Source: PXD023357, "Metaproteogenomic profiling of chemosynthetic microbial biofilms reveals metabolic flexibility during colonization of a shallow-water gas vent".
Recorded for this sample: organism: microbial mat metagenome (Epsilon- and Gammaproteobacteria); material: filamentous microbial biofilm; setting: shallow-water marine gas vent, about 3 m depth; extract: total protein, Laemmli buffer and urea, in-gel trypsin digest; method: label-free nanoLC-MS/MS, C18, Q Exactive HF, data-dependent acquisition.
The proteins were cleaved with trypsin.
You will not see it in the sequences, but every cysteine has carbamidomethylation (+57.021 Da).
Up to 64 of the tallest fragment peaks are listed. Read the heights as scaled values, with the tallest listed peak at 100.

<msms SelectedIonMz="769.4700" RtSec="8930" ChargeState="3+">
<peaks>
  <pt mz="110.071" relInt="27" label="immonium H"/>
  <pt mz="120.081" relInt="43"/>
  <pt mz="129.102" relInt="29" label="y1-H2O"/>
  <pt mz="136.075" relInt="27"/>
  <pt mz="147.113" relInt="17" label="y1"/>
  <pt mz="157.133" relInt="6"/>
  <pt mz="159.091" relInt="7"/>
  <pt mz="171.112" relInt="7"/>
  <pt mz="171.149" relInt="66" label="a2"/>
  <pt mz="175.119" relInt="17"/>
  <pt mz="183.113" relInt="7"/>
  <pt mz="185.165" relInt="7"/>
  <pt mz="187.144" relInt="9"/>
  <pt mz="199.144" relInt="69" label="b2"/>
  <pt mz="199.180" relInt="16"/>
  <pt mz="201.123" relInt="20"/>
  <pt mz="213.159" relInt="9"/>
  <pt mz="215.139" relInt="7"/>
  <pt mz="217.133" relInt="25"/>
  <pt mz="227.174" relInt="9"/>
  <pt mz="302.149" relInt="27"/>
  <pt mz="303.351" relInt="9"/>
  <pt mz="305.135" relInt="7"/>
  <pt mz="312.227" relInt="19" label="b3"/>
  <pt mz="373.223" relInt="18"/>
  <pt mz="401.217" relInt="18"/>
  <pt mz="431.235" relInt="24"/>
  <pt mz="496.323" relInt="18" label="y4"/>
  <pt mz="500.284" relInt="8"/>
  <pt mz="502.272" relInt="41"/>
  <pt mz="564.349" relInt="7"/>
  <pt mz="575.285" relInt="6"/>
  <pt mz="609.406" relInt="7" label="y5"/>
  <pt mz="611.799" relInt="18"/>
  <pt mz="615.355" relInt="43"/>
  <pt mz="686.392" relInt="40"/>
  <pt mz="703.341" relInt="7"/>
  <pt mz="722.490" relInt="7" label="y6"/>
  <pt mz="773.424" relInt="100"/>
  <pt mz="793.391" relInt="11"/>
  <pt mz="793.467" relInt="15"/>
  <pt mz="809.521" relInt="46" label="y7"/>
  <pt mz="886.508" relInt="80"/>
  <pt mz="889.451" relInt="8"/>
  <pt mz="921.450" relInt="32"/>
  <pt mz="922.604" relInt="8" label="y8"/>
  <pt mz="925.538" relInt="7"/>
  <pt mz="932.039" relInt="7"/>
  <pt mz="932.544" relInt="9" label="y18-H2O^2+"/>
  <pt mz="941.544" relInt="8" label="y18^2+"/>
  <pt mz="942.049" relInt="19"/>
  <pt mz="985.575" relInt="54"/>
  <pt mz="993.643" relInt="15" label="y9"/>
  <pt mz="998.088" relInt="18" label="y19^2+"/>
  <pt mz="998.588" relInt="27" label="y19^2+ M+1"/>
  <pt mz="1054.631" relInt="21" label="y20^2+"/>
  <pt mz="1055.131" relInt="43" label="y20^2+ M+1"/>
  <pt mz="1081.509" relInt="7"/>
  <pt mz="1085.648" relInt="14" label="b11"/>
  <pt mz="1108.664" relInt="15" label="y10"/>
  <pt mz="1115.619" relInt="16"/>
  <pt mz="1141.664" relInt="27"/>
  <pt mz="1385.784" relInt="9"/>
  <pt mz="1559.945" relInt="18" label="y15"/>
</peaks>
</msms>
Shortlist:
1. VVIIANHPLGALDALSLIHLVK, 0.99
Modifications: none
Molecular formula: C108H184N28O27
Calculated monoisotopic mass: 2305.3886 Da
Error: -0.2 ppm
Explained intensity: 36%
Bonds covered: 13 of 21
Precursor neutral mass: 2305.388 Da
Order not fixed by the main ion series: A5-H7, P8-A11, H19-V21